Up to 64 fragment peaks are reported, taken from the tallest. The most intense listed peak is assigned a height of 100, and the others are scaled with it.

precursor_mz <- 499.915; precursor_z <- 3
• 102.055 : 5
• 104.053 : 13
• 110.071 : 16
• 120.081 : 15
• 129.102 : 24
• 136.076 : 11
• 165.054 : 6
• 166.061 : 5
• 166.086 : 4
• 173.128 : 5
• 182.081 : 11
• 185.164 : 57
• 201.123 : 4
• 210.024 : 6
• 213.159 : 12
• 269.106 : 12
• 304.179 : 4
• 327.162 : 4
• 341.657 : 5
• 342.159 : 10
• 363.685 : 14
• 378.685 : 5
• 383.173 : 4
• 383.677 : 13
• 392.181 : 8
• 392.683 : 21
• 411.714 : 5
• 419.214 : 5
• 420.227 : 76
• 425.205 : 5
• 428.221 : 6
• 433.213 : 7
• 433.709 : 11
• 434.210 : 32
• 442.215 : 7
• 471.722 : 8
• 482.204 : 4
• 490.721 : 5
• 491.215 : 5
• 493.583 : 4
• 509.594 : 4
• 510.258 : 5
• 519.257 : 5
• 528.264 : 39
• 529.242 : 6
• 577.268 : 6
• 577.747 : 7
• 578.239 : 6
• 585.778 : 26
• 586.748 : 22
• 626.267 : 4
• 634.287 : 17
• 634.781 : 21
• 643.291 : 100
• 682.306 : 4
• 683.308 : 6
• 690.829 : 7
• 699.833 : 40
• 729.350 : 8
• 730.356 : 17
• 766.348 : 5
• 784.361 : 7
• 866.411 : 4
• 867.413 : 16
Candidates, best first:
1. VLDDTN[Deamidated]HERERL, 0.90
Elemental formula: C61H100N20O24
Calculated mass: 1496.7219 Da
Explained intensity: 51%
Bond coverage: 5 of 11
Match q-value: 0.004
Protein match: 2',3'-cyclic-nucleotide 3'-phosphodiesterase (CNP, P09543)
Species: Homo sapiens
Peak annotations:
- y6++, 420.227
- y8++, 528.264
- y9++, 585.778
- y10++, 643.291
- y11++, 699.833
- b2, 213.159
- y6-NH3++, 411.714
- y8-H2O++, 519.257
- y9-NH3++, 577.268
- y10-H2O++, 634.287
- y10-NH3++, 634.781
- y11-H2O++, 690.829
- b4-H2O, 425.205
- a2, 185.164
- immonium E, 102.055
- immonium H, 110.071

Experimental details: Species sampled: Homo sapiens. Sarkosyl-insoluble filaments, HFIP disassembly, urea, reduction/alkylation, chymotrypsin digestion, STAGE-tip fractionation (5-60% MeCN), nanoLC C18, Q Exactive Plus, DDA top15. Recorded for this sample: material: prefrontal cortex, sarkosyl-insoluble filament extract; clinical group: FTLD-TDP type C; extract: sarkosyl-insoluble, chymotrypsin digest; fraction: 1. The proteins were cleaved with chymotrypsin. Acquisition: HCD on Q Exactive Plus.